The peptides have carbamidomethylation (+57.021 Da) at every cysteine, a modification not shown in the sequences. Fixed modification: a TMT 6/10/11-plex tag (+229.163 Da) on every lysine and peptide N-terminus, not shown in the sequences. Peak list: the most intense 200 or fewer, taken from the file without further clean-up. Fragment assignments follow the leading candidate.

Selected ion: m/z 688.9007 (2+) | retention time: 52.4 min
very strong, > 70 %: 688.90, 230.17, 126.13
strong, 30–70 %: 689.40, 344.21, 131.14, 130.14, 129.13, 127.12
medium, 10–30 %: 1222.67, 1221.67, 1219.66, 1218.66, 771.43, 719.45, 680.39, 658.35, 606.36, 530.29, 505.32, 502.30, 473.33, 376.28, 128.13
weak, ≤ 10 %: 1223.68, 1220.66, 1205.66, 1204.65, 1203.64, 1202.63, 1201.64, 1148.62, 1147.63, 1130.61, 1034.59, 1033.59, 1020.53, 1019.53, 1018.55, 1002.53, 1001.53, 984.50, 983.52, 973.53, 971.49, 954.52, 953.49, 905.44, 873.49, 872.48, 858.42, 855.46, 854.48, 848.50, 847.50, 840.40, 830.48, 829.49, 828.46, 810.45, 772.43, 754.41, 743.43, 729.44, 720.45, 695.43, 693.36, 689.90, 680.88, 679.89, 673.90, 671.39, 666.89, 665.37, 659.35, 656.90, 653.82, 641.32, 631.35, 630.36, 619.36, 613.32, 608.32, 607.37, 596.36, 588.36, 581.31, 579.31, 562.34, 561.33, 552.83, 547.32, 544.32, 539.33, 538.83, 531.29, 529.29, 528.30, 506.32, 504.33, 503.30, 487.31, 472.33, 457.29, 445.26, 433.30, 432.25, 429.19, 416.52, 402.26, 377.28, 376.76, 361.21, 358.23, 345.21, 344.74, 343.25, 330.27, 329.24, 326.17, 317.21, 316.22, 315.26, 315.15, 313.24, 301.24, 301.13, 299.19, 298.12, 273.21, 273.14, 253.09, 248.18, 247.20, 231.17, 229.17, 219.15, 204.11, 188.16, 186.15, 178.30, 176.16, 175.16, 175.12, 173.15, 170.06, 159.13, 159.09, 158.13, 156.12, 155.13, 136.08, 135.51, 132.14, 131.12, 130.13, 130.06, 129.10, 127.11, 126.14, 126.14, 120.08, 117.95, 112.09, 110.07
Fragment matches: 376.28 -> y(1) +K, 505.32 -> y(2) +E, 606.36 -> y(3) +T, 719.45 -> y(4) +L, 847.50 -> y(5) +Q, 1033.59 -> y(6) +W, 344.21 -> b(1) +N, 530.29 -> b(2) +W, 658.35 -> b(3) +Q, 771.43 -> b(4) +L, 872.48 -> b(5) +T, 1001.53 -> b(6) +E, 487.31 -> y(2)-H2O, 588.36 -> y(3)-H2O, 829.49 -> y(5)-H2O, 830.48 -> y(5)-NH3, 641.32 -> b(3)-NH3, 754.41 -> b(4)-NH3, 854.48 -> b(5)-H2O, 855.46 -> b(5)-NH3, 983.52 -> b(6)-H2O, 984.50 -> b(6)-NH3, 316.22 -> a(1), 502.30 -> a(2), 630.36 -> a(3), 743.43 -> a(4), 973.53 -> a(6), 679.89 -> parent-H2O++, 680.39 -> parent-NH3++, 688.90 -> parent++, 315.15 -> int(WQ), 159.09 -> immonium W, 230.17 -> cleaved tag, 126.13 -> reporter, 126.14 -> reporter, 127.12 -> reporter, 128.13 -> reporter, 129.13 -> reporter, 130.13 -> reporter, 130.14 -> reporter, 131.14 -> reporter, 132.14 -> reporter M+1, 231.17 -> cleaved tag M+1, 377.28 -> y(1) M+1, 503.30 -> a(2) M+1, 506.32 -> y(2) M+1, 531.29 -> b(2) M+1, 607.37 -> y(3) M+1, 659.35 -> b(3) M+1, 680.88 -> parent-NH3++ M+1, 689.40 -> parent++ M+1, 689.90 -> parent++ M+2, 720.45 -> y(4) M+1, 772.43 -> b(4) M+1, 848.50 -> y(5) M+1, 873.49 -> b(5) M+1, 1002.53 -> b(6) M+1, 1034.59 -> y(6) M+1
Call: NWQLTEK 99%
Modified residues: only the fixed ones; Molecular formula: C57[13C]8H103N13[15N]2O17; Calculated monoisotopic mass: 1375.7865 Da; Explained intensity: 77%; Backbone bonds with an ion: 6 of 6; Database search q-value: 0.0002; Protein: High affinity cationic amino acid transporter 1 (Slc7a1, Q09143); Protein positions: 216-222; Species: Mus musculus; Measured neutral mass: 1375.787 Da

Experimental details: The study's record names Homo sapiens and Mus musculus. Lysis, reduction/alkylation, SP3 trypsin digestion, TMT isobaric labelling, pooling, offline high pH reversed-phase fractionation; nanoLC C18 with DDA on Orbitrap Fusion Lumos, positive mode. Experimental condition: method: TMT isobaric labelling, high pH reversed-phase fractionation, nanoLC-MS/MS DDA; fraction: fraction 3. Cleaved with trypsin. Note that fragmentation was by HCD.